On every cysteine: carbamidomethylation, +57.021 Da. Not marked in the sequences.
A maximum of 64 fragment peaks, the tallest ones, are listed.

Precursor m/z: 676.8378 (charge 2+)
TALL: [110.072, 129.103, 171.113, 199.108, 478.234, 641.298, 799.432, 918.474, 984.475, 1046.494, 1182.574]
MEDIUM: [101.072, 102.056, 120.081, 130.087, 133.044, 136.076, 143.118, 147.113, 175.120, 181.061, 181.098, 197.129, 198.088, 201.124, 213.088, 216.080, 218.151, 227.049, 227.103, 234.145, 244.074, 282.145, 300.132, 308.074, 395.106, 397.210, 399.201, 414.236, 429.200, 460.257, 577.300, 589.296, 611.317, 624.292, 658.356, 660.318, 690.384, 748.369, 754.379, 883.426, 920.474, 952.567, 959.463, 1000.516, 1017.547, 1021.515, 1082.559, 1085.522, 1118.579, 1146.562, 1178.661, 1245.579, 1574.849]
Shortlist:
  VAPTTELYPM(+15.99)SK (probable, 90%)
Modified residues: oxidation on M10 | Cleavages seen: 9 of 11
Labelled peaks:
mz,ion
147.113,y1
234.145,y2
478.234,y4
641.298,y5
754.379,y6
883.426,y7
984.475,y8
1085.522,y9
1182.574,y10
171.113,b2
129.103,y1-H2O
130.087,y1-NH3
414.236,y4-CH4SO
577.300,y5-CH4SO
690.384,y6-CH4SO
920.474,y8-CH4SO
1118.579,y10-CH4SO
143.118,a2
429.200,int(PTTE)
102.056,imm E
136.076,imm Y

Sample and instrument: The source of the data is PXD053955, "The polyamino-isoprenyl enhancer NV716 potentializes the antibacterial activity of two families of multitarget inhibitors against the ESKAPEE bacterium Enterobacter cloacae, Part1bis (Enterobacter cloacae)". The sample under study is from Enterobacter cloacae. The peptides come from proteins digested with trypsin. Data were collected on Q Exactive Plus. Where isotope peaks gave a fragment's charge, it was converted to its singly charged m/z.